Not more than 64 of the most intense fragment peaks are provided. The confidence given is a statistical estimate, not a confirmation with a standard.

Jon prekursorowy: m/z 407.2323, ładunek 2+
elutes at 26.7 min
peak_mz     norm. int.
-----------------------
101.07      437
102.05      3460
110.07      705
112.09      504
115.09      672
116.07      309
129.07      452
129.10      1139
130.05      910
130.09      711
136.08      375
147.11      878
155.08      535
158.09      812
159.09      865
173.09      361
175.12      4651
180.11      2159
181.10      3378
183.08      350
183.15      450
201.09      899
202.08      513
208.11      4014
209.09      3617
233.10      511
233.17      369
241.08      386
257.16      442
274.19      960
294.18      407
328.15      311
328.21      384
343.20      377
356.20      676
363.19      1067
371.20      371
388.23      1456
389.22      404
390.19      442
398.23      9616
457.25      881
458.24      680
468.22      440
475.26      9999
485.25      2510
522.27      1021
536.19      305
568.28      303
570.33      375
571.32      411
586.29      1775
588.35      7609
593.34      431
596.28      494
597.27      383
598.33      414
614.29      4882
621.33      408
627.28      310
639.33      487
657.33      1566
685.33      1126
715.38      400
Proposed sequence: QPISNVR
Match probability: 99%
Could also be: none found
Modified residues: none | Formula: C34H60N12O11 | Calculated monoisotopic mass: 812.4505 Da | Explained intensity: 56% | Cleavages seen: 6 of 6 | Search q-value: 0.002 | Protein: Small muscular protein (Smpx, Q9DC77)
Assignments: 175.12 (y1), 274.19 (y2), 388.23 (y3), 475.26 (y4), 588.35 (y5), 343.20 (y6(2+)), 158.09 (y1-17), 257.16 (y2-17), 371.20 (y3-17), 457.25 (y4-18), 458.24 (y4-17), 570.33 (y5-18), 571.32 (y5-17), 208.11 (b2-18), 209.09 (b2-17), 522.27 (b5-18), 621.33 (b6-18), 101.07 (a1), 398.23 (parent-18(2+)), 202.08 (int. SN), 112.09 (imm. R-17)

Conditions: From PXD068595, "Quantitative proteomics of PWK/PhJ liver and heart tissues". The sample was taken from Mus musculus. Tissue powder lysed in guanidine hydrochloride, reduced, alkylated, trypsin digested, SPE desalted; nanoLC on 50 cm C18 column, Orbitrap Exploris 480, BoxCar DDA acquisition for individual samples; high-pH fractionated pooled library acquired by DDA. Experimental condition: strain: PWK/PhJ; material: heart. Peptides were produced with trypsin as the protease. How were the spectra acquired? On Orbitrap Exploris 480, using HCD.